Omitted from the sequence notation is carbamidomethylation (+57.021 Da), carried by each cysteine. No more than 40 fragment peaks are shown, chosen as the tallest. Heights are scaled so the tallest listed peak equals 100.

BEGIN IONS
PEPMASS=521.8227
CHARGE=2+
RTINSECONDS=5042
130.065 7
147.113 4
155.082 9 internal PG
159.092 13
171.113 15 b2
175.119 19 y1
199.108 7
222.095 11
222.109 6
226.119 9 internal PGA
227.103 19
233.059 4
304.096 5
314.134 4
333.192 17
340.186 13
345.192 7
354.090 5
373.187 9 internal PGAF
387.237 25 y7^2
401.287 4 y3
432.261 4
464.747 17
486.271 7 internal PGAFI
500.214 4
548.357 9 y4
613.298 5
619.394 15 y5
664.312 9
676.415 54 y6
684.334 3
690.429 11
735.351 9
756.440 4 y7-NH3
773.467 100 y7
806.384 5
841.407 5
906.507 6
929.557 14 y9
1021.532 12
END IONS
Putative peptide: IGVPGAFIIR
Conf.: 0.99
Error: -2.5 ppm
Explained intensity: 58%
Taxon: Cajanus cajan
Measured neutral mass: 1041.631 Da
Order not shown by the fragments: none

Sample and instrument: The sample derives from Cajanus cajan. Conditions of this sample: material: leaf. Digest: trypsin. The data come from Q Exactive HF.